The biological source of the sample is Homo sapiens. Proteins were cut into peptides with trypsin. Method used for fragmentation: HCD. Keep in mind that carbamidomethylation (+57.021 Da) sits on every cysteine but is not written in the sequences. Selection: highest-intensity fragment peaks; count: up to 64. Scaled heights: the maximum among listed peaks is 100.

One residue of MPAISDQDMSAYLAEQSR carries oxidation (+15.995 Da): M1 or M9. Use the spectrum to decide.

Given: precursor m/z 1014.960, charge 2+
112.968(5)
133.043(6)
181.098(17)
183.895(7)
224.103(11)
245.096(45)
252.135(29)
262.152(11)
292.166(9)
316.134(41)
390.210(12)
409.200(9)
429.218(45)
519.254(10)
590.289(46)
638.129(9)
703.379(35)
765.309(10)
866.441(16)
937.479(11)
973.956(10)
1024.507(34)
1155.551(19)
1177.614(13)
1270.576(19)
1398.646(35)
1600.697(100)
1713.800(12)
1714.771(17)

Evidence: b2 at 245.096, b4 at 429.218 and y14 at 1600.697. Fits M1. Does not fit M9. Site assignment: M1 (M[+15.9949]PAISDQDMSAYLAEQSR).

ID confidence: 0.99
Ion assignments:
ion	m/z
b2-CH4SO	181.098
b2	245.096
b3-CH4SO	252.135
y2	262.152
b3	316.134
y3	390.210
b4	429.218
y4	519.254
y5	590.289
y6	703.379
y7	866.441
y8	937.479
y9	1024.507
y10	1155.551
y11	1270.576
y12	1398.646
y14	1600.697